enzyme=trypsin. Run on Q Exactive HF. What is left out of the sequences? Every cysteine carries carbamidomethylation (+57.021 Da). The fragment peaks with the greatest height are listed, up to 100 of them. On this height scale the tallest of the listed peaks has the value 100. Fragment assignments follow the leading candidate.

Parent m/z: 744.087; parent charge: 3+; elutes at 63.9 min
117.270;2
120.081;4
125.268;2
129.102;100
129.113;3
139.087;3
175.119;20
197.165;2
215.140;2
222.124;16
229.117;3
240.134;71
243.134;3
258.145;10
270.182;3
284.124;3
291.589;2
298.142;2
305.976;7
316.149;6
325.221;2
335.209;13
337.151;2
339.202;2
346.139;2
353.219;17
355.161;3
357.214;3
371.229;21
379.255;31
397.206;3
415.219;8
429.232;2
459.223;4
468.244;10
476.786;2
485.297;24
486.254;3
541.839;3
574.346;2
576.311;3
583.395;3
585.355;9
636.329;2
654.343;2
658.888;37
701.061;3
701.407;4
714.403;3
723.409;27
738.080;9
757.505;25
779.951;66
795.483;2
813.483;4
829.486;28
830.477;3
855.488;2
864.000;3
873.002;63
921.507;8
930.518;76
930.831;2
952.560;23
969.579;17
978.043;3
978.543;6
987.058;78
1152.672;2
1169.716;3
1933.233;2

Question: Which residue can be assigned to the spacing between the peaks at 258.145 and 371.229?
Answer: The observed gap, 113.084, agrees with the residue mass of leucine or isoleucine (L/I), 113.084.

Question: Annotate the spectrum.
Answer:
immonium F: 120.081
immonium R: 129.113
y1: 175.119
IE-CO internal: 215.140
LD internal: 229.117
b2-H2O: 240.134
IE internal: 243.134
b2: 258.145
LDS-H2O internal: 298.142
LDS internal: 316.149
b3-H2O: 353.219
KLD internal: 357.214
b3: 371.229
y6^2+: 379.255
LDSV internal: 415.219
SVIE internal: 429.232
b4-H2O: 468.244
y8-NH3^2+: 476.786
y8^2+: 485.297
b4: 486.254
y9^2+: 541.839
y10^2+: 585.355
b6-H2O: 654.343
y11^2+: 658.888
y12-H2O^2+: 714.403
y12^2+: 723.409
precursor-H2O^3+: 738.080
y6: 757.505
y13^2+: 779.951
y14^2+: 829.486
y15-H2O^2+: 864.000
y15^2+: 873.002
y16-H2O^2+: 921.507
y16^2+: 930.518
y8-NH3: 952.560
y8: 969.579
y17-H2O^2+: 978.043
y17-NH3^2+: 978.543
y17^2+: 987.058
y10-NH3: 1152.672

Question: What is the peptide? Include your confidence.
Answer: EKLDSVIEFSIPDSLLIRR
Estimated confidence: 99%

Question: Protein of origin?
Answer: Adenylate kinase 2, mitochondrial (AK2, P54819), residues 120 to 138.